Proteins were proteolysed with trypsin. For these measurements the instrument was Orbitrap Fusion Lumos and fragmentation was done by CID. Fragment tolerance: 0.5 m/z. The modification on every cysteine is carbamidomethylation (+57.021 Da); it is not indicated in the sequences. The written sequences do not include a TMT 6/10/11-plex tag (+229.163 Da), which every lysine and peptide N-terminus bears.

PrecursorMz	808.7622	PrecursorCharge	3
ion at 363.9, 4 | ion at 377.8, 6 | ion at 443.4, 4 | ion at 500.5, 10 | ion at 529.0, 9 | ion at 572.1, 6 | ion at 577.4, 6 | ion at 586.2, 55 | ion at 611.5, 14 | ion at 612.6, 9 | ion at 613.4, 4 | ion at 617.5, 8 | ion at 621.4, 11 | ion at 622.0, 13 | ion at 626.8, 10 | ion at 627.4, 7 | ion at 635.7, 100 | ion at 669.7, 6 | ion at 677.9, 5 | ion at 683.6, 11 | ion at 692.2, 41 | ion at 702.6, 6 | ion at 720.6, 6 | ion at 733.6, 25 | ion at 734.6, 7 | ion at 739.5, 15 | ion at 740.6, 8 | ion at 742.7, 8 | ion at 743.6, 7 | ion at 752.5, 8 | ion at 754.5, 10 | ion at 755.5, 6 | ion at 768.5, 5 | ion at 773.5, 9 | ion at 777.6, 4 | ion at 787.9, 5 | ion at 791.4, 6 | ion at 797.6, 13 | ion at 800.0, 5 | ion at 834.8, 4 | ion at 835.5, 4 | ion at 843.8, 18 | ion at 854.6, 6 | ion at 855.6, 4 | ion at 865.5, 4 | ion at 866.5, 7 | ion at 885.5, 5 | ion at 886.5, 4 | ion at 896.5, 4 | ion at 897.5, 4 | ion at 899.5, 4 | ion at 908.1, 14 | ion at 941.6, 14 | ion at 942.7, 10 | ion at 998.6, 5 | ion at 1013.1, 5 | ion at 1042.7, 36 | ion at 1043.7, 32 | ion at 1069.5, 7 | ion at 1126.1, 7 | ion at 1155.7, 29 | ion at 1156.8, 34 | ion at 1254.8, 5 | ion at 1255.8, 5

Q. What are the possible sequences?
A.
1. CNLHMNGNVITSDQPILLR, 99%

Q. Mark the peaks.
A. y5+ (611.5), y6+ (739.5), y7+ (854.6), y8+ (941.6), y9+ (1042.7), y10+ (1155.7), y11+ (1254.8), b3+ (617.5), b4+ (754.5), b4++ (377.8), b5+ (885.5), b5++ (443.4), b6++ (500.5), b7++ (529.0), b8++ (586.2), b9++ (635.7), b10++ (692.2), b11++ (742.7), b13++ (843.8), b11-H2O++ (733.6), y6+ iso1 (740.6), b4+ iso1 (755.5), y7+ iso1 (855.6), b5+ iso1 (886.5), y8+ iso1 (942.7)

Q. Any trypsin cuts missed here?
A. Zero.